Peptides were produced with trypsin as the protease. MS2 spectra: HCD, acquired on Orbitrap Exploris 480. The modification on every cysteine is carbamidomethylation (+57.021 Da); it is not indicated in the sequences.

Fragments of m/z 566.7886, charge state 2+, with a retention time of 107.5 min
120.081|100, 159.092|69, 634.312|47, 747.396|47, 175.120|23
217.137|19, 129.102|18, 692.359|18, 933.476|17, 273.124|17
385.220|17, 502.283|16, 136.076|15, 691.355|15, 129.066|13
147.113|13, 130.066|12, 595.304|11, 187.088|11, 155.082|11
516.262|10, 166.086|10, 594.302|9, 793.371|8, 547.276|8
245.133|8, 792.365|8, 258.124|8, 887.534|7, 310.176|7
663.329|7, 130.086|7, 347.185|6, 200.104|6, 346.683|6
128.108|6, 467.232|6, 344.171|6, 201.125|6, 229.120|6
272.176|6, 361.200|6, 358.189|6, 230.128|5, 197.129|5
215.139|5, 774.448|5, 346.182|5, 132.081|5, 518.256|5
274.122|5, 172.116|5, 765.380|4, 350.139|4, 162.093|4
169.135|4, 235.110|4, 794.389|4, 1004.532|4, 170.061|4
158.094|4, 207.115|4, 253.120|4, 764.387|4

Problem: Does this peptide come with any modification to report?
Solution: Negative.

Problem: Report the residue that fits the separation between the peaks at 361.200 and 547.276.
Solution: The gap comes to 186.076. The residue that fits is tryptophan (W), residue mass 186.079.

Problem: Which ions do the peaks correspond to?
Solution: b2+ 129.066, y1-NH3+ 158.094, imm(W) 159.092, y1+ 175.120, b3+ 200.104, y2-NH3+ 344.171, y2+ 361.200, y3+ 547.276, y4+ 634.312, y5+ 747.396, y6+ 933.476

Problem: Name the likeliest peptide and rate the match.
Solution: AGAWLSWWR
Probability: 99%